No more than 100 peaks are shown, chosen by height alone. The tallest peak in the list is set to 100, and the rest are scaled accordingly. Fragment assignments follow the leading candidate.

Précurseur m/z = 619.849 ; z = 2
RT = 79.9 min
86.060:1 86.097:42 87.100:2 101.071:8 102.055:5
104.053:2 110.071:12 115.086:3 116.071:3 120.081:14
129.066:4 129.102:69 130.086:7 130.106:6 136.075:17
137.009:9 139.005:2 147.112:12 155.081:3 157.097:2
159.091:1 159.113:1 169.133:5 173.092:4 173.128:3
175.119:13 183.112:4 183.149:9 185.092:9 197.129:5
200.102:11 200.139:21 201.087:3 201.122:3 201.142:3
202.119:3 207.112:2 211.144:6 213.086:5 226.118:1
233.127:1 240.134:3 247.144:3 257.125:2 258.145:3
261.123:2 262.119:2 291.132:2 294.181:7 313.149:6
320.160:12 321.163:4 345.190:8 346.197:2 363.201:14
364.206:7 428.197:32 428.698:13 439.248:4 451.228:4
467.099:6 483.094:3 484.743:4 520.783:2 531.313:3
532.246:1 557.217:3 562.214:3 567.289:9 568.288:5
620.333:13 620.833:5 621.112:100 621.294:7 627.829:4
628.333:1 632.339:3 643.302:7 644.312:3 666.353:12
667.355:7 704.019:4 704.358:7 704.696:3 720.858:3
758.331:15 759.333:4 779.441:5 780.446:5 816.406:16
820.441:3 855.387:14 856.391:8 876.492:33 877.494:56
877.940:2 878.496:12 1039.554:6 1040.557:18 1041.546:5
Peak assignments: 175.12 (y1 +R), 567.29 (y5), 666.35 (y6 +V), 779.44 (y7 +I), 876.49 (y8 +P), 1039.55 (y9 +Y), 200.14 (b2 +AK), 363.20 (b3 +Y), 183.11 (b2-NH3), 345.19 (b3-H2O), 320.16 (internal VGY), 86.10 (immonium L/I), 136.08 (immonium Y), 87.10 (immonium L/I isotope), 201.14 (b2 isotope), 321.16 (internal VGY isotope), 364.21 (b3 isotope), 568.29 (y5 isotope), 667.36 (y6 isotope), 780.45 (y7 isotope)
Ranking:
1. AKYPIVGYTAR	0.99
Molecular formula: C58H91N15O15; Matched intensity: 26%

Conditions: Species in the dataset: Macaca mulatta and Rattus norvegicus. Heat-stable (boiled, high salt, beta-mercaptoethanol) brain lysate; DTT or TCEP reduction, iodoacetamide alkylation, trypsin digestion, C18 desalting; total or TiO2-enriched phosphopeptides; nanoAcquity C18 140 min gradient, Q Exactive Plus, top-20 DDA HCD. Sample conditions: material: dorsolateral prefrontal cortex; time: 25.3 years of age; age group: aged; extract: heat-stable fraction, total lysate (unenriched). The proteins underwent trypsin digestion.